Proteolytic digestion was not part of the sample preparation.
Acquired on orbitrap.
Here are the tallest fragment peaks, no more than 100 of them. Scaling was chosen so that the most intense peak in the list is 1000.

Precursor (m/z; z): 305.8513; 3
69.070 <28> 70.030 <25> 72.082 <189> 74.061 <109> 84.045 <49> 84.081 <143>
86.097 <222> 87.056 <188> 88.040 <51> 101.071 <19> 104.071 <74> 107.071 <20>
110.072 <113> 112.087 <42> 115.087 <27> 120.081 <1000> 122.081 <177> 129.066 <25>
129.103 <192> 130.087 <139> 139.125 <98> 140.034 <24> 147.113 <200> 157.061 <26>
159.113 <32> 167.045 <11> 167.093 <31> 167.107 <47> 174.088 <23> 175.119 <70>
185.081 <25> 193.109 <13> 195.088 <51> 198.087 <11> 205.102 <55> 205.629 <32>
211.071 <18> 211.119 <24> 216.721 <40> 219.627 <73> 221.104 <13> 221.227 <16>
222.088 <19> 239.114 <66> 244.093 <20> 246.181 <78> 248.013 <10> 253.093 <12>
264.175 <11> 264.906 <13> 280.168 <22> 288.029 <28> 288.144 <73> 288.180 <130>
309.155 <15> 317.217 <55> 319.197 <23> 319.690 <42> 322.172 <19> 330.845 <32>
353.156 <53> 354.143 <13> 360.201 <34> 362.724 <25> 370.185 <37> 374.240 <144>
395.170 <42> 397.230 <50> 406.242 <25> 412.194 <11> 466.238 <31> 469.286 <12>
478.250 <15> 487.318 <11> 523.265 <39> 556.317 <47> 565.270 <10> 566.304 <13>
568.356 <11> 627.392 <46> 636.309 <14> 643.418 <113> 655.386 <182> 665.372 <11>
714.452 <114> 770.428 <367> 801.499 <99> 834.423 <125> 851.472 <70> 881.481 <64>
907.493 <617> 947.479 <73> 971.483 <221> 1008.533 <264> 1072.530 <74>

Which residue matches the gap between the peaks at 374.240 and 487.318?
The match is leucine or isoleucine (L/I): gap 113.078, residue mass 113.084.

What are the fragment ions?
y1 = 147.113 | y1++ = 74.061 | y2 = 246.181 | y3 = 317.217 | y3++ = 159.113 | y4 = 374.240 | y5 = 487.318 | y6 = 643.418 | y7 = 714.452 | y8 = 801.499 | y1-H2O = 129.103 | y1-NH3 = 130.087 | b4-NH3 = 412.194 | a1 = 87.056 | a2 = 174.088 | immonium V = 72.082 | immonium K-NH3 = 84.081 | immonium L/I = 86.097 | immonium R-NH3 = 112.087

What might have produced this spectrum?
NSARIGAVK [very high]